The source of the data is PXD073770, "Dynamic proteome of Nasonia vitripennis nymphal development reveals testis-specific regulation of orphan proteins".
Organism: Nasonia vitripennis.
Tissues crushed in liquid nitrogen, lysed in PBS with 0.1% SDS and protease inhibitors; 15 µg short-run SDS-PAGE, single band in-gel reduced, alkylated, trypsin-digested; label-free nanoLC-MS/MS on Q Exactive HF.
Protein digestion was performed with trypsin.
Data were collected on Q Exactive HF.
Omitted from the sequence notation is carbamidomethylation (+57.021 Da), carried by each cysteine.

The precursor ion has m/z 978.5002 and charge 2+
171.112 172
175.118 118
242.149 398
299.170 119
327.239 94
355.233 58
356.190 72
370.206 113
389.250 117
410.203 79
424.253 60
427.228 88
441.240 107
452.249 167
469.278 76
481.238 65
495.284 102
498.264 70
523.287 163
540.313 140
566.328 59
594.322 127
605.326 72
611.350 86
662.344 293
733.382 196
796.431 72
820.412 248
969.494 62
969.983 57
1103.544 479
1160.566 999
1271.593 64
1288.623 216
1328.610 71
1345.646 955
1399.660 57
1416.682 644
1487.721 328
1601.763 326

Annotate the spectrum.
y1 (175.118) | y3 (389.250) | y5 (605.326) | y6 (662.344) | y7 (733.382) | y8 (820.412) | y10 (1103.544) | y11 (1160.566) | y12 (1288.623) | y13 (1345.646) | y14 (1416.682) | y15 (1487.721) | y16 (1601.763) | b2 (171.112) | b3 (242.149) | b4 (355.233) | b5 (469.278) | b6 (540.313) | b7 (611.350) | b9 (796.431) | y12-NH3 (1271.593) | y13-NH3 (1328.610) | y14-NH3 (1399.660) | b5-NH3 (452.249) | b6-NH3 (523.287) | b7-NH3 (594.322) | a4 (327.239) | parent-H2O(2+) (969.494) | parent-NH3(2+) (969.983) | int(ALN) (299.170) | int(AALN) (370.206)

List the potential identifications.
VAALNAAGQGPWSAGSETIR, probability 99%

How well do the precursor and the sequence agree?
Calculated m/z: 978.5003; error: -0.1 ppm.

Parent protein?
non-specific serine/threonine protein kinase (A0A7M7T6N7), residues 7286 to 7305; the same sequence is also encoded elsewhere (other genes: 9).

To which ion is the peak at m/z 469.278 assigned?
m/z 469.278: b5, the first 5 residues (VAALN), charge 1+.

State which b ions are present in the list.
b2, b3, b4, b5, b6, b7 and b9.